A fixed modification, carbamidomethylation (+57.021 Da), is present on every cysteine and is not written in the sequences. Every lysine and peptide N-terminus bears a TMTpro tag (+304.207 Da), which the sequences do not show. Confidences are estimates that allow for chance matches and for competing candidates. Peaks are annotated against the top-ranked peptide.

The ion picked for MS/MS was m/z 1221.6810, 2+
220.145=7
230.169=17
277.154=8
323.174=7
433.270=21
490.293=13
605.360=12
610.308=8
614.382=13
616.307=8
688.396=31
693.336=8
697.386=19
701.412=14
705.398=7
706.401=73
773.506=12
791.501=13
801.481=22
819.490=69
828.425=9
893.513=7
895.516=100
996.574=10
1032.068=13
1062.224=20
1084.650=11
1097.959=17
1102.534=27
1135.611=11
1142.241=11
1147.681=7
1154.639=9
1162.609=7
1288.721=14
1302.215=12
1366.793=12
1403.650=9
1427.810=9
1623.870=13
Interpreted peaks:
ion	m/z
y2	614.38
y3	701.41
y5	895.52
y6	996.57
y8	1154.64
y10	1366.79
y12	1623.87
b2	433.27
b4	605.36
b5	706.40
b6	819.49
b10	1288.72
y17-H2O++	1032.07
b5-H2O	688.40
b6-H2O	801.48
Rank 1: GATATLPCVLGTTPPSYK, high, 99%
PTMs: only the fixed ones | Molecular formula: C97[13C]14H182N22[15N]4O32S | Theoretical neutral mass: 2441.3485 Da | Bonds covered: 10 of 17 | Protein match: Hyaluronan and proteoglycan link protein 2 (HAPLN2, Q9GZV7) | Location: 50-67 | Organism: Homo sapiens | Stretches of unproven order: G1-A2, T3-A4, P7-C8, V9-L10, G11-T12, Y17-K18

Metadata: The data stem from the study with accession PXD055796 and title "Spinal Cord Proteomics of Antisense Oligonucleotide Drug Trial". The analysed material came from Homo sapiens. Conditions of this sample: run type: fraction series; material: spinal cord tissue; extract: high-pH reversed-phase peptide fraction; fraction: 23. Peptides were produced with trypsin as the protease. Instrument = Orbitrap Astral; fragmentation = HCD.